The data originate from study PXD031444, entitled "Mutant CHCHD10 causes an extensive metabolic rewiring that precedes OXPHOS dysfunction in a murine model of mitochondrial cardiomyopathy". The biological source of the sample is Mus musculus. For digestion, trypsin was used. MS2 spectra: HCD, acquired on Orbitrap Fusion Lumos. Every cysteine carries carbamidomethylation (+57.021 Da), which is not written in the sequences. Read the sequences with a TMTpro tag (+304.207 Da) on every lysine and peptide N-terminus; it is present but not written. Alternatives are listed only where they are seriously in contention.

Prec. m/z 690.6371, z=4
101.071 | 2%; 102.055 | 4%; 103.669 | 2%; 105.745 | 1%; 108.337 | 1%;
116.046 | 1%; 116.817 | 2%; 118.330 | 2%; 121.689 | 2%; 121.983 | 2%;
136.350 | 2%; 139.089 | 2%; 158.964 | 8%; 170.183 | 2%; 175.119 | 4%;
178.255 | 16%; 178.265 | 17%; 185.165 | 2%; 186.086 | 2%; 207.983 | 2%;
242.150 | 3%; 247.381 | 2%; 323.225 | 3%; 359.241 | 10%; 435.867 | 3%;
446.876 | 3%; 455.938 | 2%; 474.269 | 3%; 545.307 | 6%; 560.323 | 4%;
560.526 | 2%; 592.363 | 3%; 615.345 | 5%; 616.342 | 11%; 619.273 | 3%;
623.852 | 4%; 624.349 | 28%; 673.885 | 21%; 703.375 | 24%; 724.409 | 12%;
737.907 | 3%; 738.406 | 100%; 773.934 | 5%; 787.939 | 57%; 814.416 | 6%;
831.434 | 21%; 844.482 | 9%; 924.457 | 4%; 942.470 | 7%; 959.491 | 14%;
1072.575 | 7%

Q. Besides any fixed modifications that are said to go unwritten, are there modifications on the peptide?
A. No modifications to list.

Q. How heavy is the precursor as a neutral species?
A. 2758.519 Da, where the mass equals 4 times (m/z − 1.00728).

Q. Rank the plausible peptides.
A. ERVETLSQVEVILQQSAADIAR, 99%

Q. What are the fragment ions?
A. 101.071 is immonium Q, 102.055 is immonium E, 175.119 is y1+, 242.150 is LQ internal, 359.241 is y3+, 474.269 is y4+, 545.307 is y5+, 560.323 is b7++, 615.345 is b8-H2O++, 616.342 is y6+, 624.349 is b8++, 673.885 is b9++, 703.375 is y7+, 738.406 is b10++, 787.939 is b11++, 831.434 is y8+, 844.482 is b12++, 942.470 is y9-NH3+, 959.491 is y9+, 1072.575 is y10+

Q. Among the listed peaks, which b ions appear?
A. b7, b8, b9, b10, b11 and b12.

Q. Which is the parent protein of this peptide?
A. Laminin subunit beta-1 (Lamb1, P02469), residues 1549 to 1570.

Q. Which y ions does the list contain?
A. y1, y3, y4, y5, y6, y7, y8, y9 and y10.